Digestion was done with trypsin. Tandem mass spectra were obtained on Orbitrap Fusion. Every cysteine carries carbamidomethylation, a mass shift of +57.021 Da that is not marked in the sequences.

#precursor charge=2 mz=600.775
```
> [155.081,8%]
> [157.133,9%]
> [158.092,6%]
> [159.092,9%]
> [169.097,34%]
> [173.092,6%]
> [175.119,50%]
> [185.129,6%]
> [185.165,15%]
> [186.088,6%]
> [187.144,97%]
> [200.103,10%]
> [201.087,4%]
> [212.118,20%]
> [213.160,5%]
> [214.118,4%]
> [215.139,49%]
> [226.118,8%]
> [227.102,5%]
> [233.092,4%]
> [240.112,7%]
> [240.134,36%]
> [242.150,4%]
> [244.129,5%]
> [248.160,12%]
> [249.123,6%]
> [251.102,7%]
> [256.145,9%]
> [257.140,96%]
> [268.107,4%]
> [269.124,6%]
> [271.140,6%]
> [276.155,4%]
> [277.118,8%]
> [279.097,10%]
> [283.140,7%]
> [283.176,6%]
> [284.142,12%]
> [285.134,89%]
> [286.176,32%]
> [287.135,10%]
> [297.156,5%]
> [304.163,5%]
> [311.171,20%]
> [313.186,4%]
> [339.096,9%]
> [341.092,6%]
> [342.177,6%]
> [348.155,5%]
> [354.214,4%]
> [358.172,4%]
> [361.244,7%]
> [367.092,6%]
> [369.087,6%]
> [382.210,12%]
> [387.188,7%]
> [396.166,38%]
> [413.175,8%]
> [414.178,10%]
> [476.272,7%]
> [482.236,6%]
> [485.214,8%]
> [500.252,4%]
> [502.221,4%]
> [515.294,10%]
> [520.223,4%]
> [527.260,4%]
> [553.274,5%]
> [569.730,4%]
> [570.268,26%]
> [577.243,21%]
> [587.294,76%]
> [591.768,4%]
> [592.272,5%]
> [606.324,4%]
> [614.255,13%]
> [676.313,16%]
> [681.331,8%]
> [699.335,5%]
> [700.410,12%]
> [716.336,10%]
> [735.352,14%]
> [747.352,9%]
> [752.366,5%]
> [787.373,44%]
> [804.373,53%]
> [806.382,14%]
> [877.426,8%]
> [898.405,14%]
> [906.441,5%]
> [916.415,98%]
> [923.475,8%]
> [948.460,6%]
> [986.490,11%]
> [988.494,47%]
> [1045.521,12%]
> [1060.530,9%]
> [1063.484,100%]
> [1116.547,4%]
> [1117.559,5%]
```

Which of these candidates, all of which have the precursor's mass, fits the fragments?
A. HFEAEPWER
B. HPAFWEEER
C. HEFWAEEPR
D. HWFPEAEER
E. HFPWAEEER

Option A. The matched b and y ions number 11 for A, 3 for B, 4 for C, 3 for D and 5 for E.

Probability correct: 0.99
Matched peaks: 158.092: y1-NH3+, 159.092: imm W, 173.092: internal EA-CO, 175.119: y1+, 201.087: internal EA, 227.102: internal EP, 249.123: internal FE-CO, 256.145: internal PW-CO, 257.140: a2+, 277.118: internal FE, 284.142: internal PW, 285.134: b2+, 287.135: y2-NH3+, 304.163: y2+, 348.155: internal FEA, 396.166: b3-H2O+, 414.178: b3+, 485.214: b4+, 570.268: y4-NH3+, 587.294: y4+, 591.768: precursor-H2O++, 592.272: precursor-H2O++ isotope, 614.255: b5+, 716.336: y5+, 787.373: y6+, 898.405: y7-H2O+, 916.415: y7+, 1063.484: y8+